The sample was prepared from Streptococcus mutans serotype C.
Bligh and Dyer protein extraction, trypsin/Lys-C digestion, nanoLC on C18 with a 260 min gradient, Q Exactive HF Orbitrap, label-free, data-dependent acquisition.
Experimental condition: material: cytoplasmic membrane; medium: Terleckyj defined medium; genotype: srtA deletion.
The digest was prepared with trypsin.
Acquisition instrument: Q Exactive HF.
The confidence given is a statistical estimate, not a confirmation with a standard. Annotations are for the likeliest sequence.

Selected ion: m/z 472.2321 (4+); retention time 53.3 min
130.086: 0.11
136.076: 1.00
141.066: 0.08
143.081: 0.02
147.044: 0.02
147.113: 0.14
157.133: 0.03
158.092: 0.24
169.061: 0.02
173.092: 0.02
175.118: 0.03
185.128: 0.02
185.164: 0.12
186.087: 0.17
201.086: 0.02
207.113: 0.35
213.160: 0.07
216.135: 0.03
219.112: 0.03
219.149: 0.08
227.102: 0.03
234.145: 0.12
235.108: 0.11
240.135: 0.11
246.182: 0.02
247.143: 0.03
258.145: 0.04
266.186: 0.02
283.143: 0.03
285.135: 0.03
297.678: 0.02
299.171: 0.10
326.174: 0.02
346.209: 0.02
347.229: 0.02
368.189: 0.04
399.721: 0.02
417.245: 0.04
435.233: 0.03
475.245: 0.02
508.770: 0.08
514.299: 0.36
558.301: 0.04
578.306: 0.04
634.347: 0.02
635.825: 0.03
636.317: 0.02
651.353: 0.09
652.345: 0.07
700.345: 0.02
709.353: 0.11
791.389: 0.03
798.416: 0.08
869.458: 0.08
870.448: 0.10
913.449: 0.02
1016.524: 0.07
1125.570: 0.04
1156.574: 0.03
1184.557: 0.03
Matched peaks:
ion	m/z
imm Y	136.076
a(2)	207.113
y(1)	147.113
y(2)	234.145
y(1)-NH3	130.086
y(12)++	709.353
b(2)	235.108
y(10)++	578.306
y(2)-H2O	216.135
y(11)++	635.825
y(12)-H2O++	700.345
y(3)	347.229
int. AA	143.081
Peptide call: YAAYFDEIRHDGTLSK (confidence 90%)
Modified residues: none
Elemental formula: C85H124N22O27
Monoisotopic mass: 1884.9006 Da
Protein: 3'-5' exonuclease DinG (dinG, A0AAX1K382)
Protein's organism: Streptococcus mutans
Neutral mass: 1884.899 Da
Order not fixed by the main ion series: Y1-A2, A3-Y4, E7-T13
Further peaks fit a co-eluting peptide: NAIVFAFHPAAQK (3+), giving b(2) 186.087, b(3) 299.171, y(3) 346.209, y(4) 417.245, y(5) 514.299, y(6) 651.353, y(8) 869.458